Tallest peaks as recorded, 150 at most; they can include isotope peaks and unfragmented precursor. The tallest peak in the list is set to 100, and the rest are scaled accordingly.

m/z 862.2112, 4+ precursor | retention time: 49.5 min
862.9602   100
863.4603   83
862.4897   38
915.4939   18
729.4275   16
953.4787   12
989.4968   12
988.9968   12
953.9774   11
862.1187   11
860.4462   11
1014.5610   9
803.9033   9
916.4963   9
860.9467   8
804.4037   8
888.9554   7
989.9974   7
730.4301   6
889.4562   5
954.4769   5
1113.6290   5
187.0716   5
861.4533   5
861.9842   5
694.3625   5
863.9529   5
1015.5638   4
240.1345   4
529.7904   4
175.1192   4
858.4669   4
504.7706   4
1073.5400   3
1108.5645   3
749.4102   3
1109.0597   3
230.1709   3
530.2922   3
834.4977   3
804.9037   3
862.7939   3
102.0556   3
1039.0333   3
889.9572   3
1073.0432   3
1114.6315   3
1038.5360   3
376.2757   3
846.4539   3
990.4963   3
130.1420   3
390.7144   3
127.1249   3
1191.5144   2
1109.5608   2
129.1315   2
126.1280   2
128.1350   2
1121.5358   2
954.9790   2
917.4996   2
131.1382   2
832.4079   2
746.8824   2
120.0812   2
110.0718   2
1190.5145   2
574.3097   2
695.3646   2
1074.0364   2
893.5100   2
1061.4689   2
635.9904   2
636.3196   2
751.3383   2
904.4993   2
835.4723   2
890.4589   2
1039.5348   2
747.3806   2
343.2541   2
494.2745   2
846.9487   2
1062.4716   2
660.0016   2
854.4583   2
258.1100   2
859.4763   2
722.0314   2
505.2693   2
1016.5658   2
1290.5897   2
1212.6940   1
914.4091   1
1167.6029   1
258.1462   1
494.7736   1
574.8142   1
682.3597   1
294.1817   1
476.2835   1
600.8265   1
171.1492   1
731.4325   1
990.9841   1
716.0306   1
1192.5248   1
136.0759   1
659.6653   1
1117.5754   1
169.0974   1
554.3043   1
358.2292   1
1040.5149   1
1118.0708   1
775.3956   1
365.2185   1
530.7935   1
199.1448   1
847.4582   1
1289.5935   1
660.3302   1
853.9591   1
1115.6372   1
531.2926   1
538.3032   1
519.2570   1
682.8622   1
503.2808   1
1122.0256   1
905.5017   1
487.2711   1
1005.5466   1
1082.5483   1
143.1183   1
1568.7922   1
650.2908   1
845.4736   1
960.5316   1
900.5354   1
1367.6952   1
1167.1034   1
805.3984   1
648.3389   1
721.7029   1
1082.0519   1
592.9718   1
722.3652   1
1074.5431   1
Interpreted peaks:
y1: 175.1192
y4: 476.2835
y7: 729.4275
y7++: 365.2185
y8: 858.4669
y9: 915.4939
y10: 1014.5610
y11: 1113.6290
y12: 1212.6940
y17++: 835.4723
b1: 343.2541
b6: 900.5354
b8++: 600.8265
b9++: 682.3597
b10++: 746.8824
b11++: 775.3956
b12++: 803.9033
b13++: 860.4462
b14++: 888.9554
b15++: 953.4787
b16++: 988.9968
b17++: 1038.5360
b18++: 1082.0519
b19++: 1117.5754
b20++: 1167.1034
b18-H2O++: 1073.0432
b19-H2O++: 1108.5645
internal VV-CO: 171.1492
internal EG: 187.0716
internal VV: 199.1448
internal AVS-H2O: 240.1345
internal GEA: 258.1100
internal AVS: 258.1462
immonium E: 102.0556
immonium H: 110.0718
immonium Y: 136.0759
cleaved tag: 230.1709
tag reporter: 126.1280
tag reporter: 127.1249
tag reporter: 128.1350
tag reporter: 129.1315
tag reporter: 130.1420
tag reporter: 131.1382
b9++ isotope: 682.8622
y7 isotope: 730.4301
y7 2nd isotope: 731.4325
b10++ isotope: 747.3806
b12++ isotope: 804.4037
b12++ 2nd isotope: 804.9037
b12++ 3rd isotope: 805.3984
y8 isotope: 859.4763
b13++ isotope: 860.9467
b13++ 2nd isotope: 861.4533
b14++ isotope: 889.4562
b14++ 2nd isotope: 889.9572
b14++ 3rd isotope: 890.4589
y9 isotope: 916.4963
y9 2nd isotope: 917.4996
b15++ isotope: 953.9774
b15++ 2nd isotope: 954.4769
b15++ 3rd isotope: 954.9790
b16++ isotope: 989.4968
b16++ 2nd isotope: 989.9974
b16++ 3rd isotope: 990.4963
y10 isotope: 1015.5638
y10 2nd isotope: 1016.5658
b17++ isotope: 1039.0333
b17++ 2nd isotope: 1039.5348
b18-H2O++ isotope: 1073.5400
b18-H2O++ 2nd isotope: 1074.0364
b18-H2O++ 3rd isotope: 1074.5431
b18++ isotope: 1082.5483
b19-H2O++ isotope: 1109.0597
b19-H2O++ 2nd isotope: 1109.5608
y11 isotope: 1114.6315
y11 2nd isotope: 1115.6372
b19++ isotope: 1118.0708
b20++ isotope: 1167.6029
Candidate: (+229.16)-ILTVEDHYYEGGIGEAVSAVVVGEPGVTVTR
Confidence: 0.99
Elemental formula: C151[13C]4H246N37[15N]O50
Calculated monoisotopic mass: 3444.7980 Da
Error: +5.1 ppm
Intensity explained: 46%
Cleavages seen: 21 of 30
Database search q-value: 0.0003
Protein match: Transketolase (Tkt, P50137)
Location: 556-586
Measured neutral mass: 3444.816 Da
Order not fixed by the main ion series: L2-D6, H7-Y8, P25-V27, T28-T30

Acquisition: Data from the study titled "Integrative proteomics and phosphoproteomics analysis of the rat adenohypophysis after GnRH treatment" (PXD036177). This sample is of Rattus norvegicus origin. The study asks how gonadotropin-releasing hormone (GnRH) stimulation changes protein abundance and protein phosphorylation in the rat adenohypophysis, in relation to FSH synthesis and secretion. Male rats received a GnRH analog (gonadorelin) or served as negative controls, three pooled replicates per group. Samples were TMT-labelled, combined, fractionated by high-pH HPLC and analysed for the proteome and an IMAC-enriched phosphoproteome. Experimental condition: material: adenohypophysis; multiplexed conditions: negative control and GnRH (gonadorelin) treated. Proteins were proteolysed with trypsin. Acquisition details: instrument Q Exactive HF, fragmentation HCD.